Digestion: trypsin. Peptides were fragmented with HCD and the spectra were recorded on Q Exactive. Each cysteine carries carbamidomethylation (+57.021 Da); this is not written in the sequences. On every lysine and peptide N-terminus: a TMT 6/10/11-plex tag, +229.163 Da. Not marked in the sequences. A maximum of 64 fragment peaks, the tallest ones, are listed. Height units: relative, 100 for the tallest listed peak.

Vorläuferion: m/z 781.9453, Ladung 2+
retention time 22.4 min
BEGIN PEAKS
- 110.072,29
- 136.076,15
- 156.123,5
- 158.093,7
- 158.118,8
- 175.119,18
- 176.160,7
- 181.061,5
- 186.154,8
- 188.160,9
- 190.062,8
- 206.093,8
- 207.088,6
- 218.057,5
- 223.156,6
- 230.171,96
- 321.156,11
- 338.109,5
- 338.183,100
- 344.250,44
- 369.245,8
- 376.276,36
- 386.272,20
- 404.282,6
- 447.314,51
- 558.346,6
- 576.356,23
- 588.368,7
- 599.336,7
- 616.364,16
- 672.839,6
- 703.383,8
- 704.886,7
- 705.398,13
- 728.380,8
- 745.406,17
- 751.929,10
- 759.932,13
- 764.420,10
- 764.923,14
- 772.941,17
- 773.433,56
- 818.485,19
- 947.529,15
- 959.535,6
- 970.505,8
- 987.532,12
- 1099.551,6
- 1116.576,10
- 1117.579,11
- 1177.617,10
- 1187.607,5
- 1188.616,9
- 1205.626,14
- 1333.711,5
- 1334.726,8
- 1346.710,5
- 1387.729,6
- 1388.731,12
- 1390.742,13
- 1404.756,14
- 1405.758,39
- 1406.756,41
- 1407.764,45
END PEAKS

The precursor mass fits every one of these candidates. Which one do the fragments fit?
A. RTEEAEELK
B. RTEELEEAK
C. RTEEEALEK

The answer is B. Matched b and y ions by option: 8 for A, 13 for B and 8 for C.

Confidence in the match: 99%
Peak identities: 230.171 -> cleaved tag | 376.276 -> y(1)+ | 386.272 -> b(1)+ | 447.314 -> y(2)+ | 558.346 -> y(3)-H2O+ | 576.356 -> y(3)+ | 588.368 -> a(3)+ | 599.336 -> b(3)-NH3+ | 616.364 -> b(3)+ | 705.398 -> y(4)+ | 728.380 -> b(4)-NH3+ | 745.406 -> b(4)+ | 772.941 -> precursor-H2O++ | 773.433 -> precursor-NH3++ | 818.485 -> y(5)+ | 947.529 -> y(6)+ | 959.535 -> a(6)+ | 970.505 -> b(6)-NH3+ | 987.532 -> b(6)+ | 1099.551 -> b(7)-NH3+ | 1116.576 -> b(7)+ | 1117.579 -> b(7)+ M+1 | 1177.617 -> y(8)+ | 1187.607 -> b(8)+